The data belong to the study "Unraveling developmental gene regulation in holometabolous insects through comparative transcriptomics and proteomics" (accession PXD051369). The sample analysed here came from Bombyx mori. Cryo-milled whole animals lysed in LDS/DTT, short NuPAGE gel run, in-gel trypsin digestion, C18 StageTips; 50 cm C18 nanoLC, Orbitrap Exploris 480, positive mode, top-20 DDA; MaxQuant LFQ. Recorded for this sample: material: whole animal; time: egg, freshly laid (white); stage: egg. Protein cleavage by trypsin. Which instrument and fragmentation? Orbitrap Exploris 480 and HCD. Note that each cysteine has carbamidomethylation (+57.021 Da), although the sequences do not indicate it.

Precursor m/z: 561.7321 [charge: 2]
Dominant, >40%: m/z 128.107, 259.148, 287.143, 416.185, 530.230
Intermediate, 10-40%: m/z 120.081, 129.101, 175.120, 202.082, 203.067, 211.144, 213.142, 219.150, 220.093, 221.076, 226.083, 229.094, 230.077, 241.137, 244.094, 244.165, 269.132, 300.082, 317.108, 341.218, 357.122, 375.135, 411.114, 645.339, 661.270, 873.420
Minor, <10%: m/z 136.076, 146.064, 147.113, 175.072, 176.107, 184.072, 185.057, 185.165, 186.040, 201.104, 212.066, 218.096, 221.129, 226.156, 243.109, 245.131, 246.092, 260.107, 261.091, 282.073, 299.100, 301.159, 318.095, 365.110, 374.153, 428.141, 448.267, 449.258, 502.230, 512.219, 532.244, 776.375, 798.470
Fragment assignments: 220.093 y2 +NS; 287.143 b2 +[+26.0157]-LM[+15.9949]; 416.185 b3 +E; 530.230 b4 +N; 661.270 b5 +M; 202.082 y2-H2O; 203.067 y2-NH3; 317.108 y3-NH3; 269.132 b2-H2O; 512.219 b4-H2O; 259.148 a2; 502.230 a4; 357.122 ENM-H2O internal; 374.153 NMQ internal; 375.135 ENM internal
Leading candidate: [+26.0157]-LM[+15.9949]ENMQNNS [90%]
Mods: an acetaldehyde adduct on the N-terminus and oxidation on M2; Precursor mass error: +1.3 ppm; Bond coverage: 5 of 8; From protein: Egg-specific protein (693022, Q17219); Location: 551-559; Organism: Bombyx mori; Neutral mass: 1121.450 Da; Order taken from the database: L1-M2, Q6-N7, N8-S9